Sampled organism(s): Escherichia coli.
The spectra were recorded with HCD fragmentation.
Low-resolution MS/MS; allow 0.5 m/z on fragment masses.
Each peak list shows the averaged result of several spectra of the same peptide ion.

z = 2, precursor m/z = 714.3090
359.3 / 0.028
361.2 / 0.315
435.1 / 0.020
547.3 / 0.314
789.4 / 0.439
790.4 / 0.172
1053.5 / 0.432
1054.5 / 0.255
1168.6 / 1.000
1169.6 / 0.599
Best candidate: MQDYTLEADEGR
P(correct): 0.90
Lower-ranked matches: none in contention
Share of listed intensity explained: 99%
Backbone bonds with an ion: 5 of 11
From protein: Succinate dehydrogenase iron-sulfur subunit (sdhB, P07014)
Residues: 20-31
Species: Escherichia coli
Explained peaks: 361.2 y3, 547.3 y5, 789.4 y7, 790.4 y7 M+1, 1053.5 y9, 1054.5 y9 M+1, 1168.6 y10, 1169.6 y10 M+1